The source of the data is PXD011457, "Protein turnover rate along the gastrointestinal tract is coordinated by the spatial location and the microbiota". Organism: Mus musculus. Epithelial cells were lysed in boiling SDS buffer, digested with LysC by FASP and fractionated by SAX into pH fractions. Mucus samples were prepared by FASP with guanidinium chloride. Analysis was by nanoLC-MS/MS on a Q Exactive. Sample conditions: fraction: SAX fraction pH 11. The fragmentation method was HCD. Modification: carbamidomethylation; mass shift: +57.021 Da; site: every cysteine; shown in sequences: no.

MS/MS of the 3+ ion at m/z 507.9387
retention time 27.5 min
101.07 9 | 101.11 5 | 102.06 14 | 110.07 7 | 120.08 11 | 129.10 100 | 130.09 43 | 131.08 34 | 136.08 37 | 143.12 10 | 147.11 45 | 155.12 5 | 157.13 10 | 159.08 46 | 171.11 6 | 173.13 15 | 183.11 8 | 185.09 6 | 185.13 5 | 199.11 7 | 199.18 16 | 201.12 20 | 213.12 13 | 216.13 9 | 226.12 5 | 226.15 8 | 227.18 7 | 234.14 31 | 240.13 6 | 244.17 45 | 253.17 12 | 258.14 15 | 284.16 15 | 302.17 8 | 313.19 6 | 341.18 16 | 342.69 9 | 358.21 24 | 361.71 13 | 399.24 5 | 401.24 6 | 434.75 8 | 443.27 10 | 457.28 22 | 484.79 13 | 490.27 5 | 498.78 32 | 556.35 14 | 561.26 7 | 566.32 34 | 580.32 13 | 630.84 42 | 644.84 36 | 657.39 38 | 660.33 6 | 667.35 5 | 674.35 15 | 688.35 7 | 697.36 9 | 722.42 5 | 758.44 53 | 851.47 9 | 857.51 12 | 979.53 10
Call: LREERLAQYESK 99%
Mods: none
Mass error: -0.3 ppm
Matched intensity: 40%
Bonds covered: 7 of 11
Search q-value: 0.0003
Identified fragments:
- 129.10: y1-H2O
- 147.11: y1
- 130.09: y1-NH3
- 136.08: Y immonium
- 644.84: b10^2+
- 498.78: b8^2+
- 234.14: y2
- 102.06: E immonium
- 580.32: b9^2+
- 253.17: b2-NH3
- 979.53: b8-NH3
- 216.13: y2-H2O
- 851.47: b7-NH3
- 101.07: Q immonium
- 342.69: b5^2+
- 434.75: b7^2+
- 688.35: b11^2+
- 313.19: LAQ internal
- 490.27: b8-NH3^2+
- 667.35: b5-NH3
- 399.24: b3
- 101.11: K immonium
Apparently also in the isolation window: SAVTTVVNPK (2+, m/z 508.29): b2 159.08, y2 244.17, b3 258.14, y3 358.21, y4 457.28, y5 556.35, y6 657.39, y7 758.44, y8 857.51